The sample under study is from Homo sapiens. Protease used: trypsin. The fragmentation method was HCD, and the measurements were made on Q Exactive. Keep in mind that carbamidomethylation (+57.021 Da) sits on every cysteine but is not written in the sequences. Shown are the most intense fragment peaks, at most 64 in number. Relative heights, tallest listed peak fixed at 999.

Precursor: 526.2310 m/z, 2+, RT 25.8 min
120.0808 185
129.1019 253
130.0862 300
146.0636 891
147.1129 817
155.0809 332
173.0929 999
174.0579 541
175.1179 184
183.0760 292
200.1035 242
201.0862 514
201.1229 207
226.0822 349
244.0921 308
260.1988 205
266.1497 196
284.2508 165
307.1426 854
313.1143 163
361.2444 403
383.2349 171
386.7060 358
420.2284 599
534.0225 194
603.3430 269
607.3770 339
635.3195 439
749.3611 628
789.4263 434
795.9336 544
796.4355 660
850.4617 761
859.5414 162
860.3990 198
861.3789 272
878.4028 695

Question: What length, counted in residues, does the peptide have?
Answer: 8 amino acid residues.

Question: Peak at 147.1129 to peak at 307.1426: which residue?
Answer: The residue mass of cysteine (C) with carbamidomethylation is 160.0306, which matches the gap of 160.0297.

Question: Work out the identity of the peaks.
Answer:
* 147.1129 = y1
* 307.1426 = y2
* 420.2284 = y3
* 635.3195 = y5
* 749.3611 = y6
* 878.4028 = y7
* 174.0579 = b1
* 129.1019 = y1-H2O
* 130.0862 = y1-NH3
* 860.3990 = y7-H2O
* 861.3789 = y7-NH3
* 146.0636 = a1
* 226.0822 = int(EN-H2O)
* 244.0921 = int(EN)

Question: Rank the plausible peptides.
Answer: [Acetyl]-MENSQLCK
Chance of being right: 99%
Other contenders: nothing close

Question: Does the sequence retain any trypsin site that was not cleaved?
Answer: None were missed.